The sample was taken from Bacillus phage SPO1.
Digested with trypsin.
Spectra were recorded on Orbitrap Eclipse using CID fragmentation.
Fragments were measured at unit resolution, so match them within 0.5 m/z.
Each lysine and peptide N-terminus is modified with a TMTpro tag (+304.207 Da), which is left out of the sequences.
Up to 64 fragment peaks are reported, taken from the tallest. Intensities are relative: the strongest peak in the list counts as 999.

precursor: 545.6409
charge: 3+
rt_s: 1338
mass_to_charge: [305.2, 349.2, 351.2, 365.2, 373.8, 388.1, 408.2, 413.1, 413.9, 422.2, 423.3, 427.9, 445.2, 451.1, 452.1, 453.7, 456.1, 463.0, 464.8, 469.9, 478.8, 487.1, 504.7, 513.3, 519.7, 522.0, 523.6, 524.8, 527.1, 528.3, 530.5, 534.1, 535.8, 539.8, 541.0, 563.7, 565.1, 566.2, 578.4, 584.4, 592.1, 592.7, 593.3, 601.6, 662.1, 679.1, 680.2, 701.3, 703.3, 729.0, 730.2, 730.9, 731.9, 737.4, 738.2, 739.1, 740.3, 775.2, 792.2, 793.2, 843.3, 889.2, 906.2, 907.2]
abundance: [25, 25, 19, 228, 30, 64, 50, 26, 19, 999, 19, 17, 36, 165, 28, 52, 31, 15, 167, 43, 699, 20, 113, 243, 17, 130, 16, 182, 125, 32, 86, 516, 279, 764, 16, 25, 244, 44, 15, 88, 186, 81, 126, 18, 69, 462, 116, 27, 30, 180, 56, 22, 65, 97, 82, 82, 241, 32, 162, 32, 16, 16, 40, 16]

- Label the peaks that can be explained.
  451.1 -> y1 +K, 565.1 -> y2 +N, 679.1 -> y3 +N, 792.2 -> y4 +L, 906.2 -> y5 +N, 453.7 -> y5++, 522.0 -> y6++ +H, 592.1 -> b3 +TGE, 729.0 -> b4 +H, 365.2 -> b4++, 422.2 -> b5++ +N, 478.8 -> b6++ +L, 535.8 -> b7++ +N, 592.7 -> b8++ +N, 662.1 -> y3-NH3, 539.8 -> prec-H2O+++, 452.1 -> y1 isotope, 566.2 -> y2 isotope, 680.2 -> y3 isotope, 730.2 -> b4 isotope, 793.2 -> y4 isotope, 907.2 -> y5 isotope

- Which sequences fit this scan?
  TGEHNLNNK
Conf.: 99%

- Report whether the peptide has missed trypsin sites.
  No, none.

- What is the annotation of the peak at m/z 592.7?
  m/z 592.7 represents b8++, namely the first 8 residues (TGEHNLNN), charge 2+.

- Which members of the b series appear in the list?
  b3, b4, b5, b6, b7 and b8.